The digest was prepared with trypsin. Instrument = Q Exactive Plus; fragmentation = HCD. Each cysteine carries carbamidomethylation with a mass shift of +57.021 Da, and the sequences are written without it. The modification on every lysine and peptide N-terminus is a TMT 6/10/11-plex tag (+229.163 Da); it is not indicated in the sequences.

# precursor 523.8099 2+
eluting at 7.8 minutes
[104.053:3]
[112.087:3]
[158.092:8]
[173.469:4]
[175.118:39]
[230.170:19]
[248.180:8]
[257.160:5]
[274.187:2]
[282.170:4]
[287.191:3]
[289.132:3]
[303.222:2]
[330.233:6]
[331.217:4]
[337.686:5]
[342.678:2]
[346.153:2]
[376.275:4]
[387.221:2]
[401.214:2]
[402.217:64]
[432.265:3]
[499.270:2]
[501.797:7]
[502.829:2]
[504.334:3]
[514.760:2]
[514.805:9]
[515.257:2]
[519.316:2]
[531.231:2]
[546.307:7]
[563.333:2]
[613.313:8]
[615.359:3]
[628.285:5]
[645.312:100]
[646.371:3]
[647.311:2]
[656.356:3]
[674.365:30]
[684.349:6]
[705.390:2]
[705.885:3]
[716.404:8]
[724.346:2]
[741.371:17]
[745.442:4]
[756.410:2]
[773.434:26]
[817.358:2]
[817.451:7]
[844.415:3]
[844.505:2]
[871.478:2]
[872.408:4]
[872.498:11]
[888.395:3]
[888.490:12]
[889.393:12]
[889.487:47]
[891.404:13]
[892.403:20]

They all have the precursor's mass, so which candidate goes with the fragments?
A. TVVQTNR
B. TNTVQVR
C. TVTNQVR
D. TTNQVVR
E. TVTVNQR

D, that is, TTNQVVR.

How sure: 0.99
Matched peaks: 175.118 y1, 674.365 b4, 773.434 b5, 230.170 intact tag, 872.498 b6, 514.805 precursor-18^2+, 716.404 y6, 158.092 y1-17, 546.307 b3, 257.160 y2-17, 745.442 a5, 331.217 b1, 656.356 b4-18, 615.359 y5, 112.087 immonium R-17, 432.265 b2, 646.371 a4, 756.410 b5-17, 274.187 y2, 844.505 a6, 303.222 a1
Probably mixed in: GDPNAGMR, charge 2, m/z 523.77; its peaks: 402.217 b2, 499.270 b3, 613.313 b4, 645.312 y6, 684.349 b5, 741.371 b6, 872.408 b7